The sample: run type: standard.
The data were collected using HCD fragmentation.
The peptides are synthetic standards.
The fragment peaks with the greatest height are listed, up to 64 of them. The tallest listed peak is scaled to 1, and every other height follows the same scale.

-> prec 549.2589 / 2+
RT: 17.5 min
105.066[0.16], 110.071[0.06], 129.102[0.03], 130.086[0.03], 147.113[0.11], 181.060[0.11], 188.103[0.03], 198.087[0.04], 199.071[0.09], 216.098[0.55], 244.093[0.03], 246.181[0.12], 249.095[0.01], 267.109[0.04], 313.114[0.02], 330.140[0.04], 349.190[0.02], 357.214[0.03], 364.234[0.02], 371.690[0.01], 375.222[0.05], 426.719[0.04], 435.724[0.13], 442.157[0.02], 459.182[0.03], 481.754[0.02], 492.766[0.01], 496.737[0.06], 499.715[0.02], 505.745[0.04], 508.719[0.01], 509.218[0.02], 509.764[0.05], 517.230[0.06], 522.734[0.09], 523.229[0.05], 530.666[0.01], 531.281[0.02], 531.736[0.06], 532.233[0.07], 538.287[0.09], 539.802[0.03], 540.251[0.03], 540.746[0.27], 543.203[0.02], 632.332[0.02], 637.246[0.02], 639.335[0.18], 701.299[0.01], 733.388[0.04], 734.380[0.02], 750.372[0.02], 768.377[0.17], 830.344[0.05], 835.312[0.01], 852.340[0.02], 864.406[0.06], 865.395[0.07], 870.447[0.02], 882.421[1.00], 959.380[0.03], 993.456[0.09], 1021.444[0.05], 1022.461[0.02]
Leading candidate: SQNETYEVK (prob. 0.99)
Calculated mass: 1096.5037 Da | Precursor error: -0.4 ppm | Matched intensity: 70% | Measured neutral mass: 1096.503 Da | Residues whose order the peaks leave open: none
Fragment ions:
129.10  y1-H2O
130.09  y1-NH3
147.11  y1
188.10  a2
198.09  b2-H2O
199.07  b2-NH3
216.10  b2
244.09  int(NE)
246.18  y2
313.11  b3-NH3
330.14  b3
357.21  y3-H2O
375.22  y3
442.16  b4-NH3
459.18  b4
496.74  y8-H2O^2
505.75  y8^2
538.29  y4
540.25  parent-H2O^2
540.75  parent-NH3^2
543.20  b5-NH3
639.34  y5
750.37  y6-H2O
768.38  y6
835.31  b7-NH3
852.34  b7
864.41  y7-H2O
865.40  y7-NH3
882.42  y7
993.46  y8-NH3